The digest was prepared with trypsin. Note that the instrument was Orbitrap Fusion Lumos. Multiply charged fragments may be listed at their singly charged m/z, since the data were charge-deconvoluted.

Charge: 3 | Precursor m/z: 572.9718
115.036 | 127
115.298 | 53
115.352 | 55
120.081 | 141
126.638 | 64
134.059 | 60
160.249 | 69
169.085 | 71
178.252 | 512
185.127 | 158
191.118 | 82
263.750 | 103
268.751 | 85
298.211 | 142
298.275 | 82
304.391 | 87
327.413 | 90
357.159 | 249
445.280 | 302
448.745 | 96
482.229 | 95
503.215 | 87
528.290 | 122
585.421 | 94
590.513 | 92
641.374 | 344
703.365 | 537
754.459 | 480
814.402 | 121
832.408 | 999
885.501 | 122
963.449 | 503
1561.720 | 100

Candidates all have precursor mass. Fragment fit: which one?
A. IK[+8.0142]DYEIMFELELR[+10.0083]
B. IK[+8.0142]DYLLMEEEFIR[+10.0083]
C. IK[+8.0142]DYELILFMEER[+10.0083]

Chosen: B (IK[+8.0142]DYLLMEEEFIR[+10.0083]).

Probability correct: 0.99
Fragment ions: y6 (832.408), y5 (703.365), y7 (963.449), b6 (754.459), b5 (641.374), y3 (445.280), y1 (185.127), y2 (298.211), imm(F) (120.081), b4 (528.290), b7 (885.501), y6-H2O (814.402), y7++ (482.229), int(LMEE) (503.215)